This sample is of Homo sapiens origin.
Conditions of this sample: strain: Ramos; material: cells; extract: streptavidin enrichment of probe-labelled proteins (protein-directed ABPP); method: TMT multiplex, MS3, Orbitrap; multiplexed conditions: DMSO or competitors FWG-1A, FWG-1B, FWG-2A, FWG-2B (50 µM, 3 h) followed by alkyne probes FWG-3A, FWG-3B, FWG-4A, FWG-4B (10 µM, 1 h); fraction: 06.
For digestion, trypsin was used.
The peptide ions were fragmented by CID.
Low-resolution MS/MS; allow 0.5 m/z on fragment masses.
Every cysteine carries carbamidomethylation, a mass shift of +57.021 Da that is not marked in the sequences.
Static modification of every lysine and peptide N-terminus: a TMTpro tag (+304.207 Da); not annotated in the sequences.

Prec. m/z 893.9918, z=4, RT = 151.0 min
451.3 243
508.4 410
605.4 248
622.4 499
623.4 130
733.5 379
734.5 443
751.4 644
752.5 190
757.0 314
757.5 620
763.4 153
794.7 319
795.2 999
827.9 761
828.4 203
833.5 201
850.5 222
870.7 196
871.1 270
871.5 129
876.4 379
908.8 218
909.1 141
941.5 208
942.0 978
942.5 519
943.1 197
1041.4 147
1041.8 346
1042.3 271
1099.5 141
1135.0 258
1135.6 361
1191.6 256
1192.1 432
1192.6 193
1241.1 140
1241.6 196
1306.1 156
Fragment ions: y1 = 451.3, y2 = 508.4, y3-NH3 = 605.4, y3 = 622.4, y3 isotope = 623.4, y4 = 751.4, y4 isotope = 752.5, b9²⁺ = 763.4, b10²⁺ = 827.9, y5-NH3 = 833.5, y5 = 850.5, b12²⁺ = 942.0, y23³⁺ = 1042.3, b15²⁺ = 1099.5, b16²⁺ = 1135.6, b17²⁺ = 1192.1, b18²⁺ = 1241.6, b19²⁺ = 1306.1
Call: SGFEPASLKEEVGEEAIVELVENGK [high, 99%]
Mods: only the fixed ones; Chemical formula: C140[13C]21H261N31[15N]6O52; Explained intensity: 48%; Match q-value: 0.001; Protein: Myosin-9 (MYH9, P35579); Species: Homo sapiens; Precursor neutral mass: 3571.938 Da; Residues whose order the peaks leave open: S1-G2, F3-K9, E11-V12, G13-E15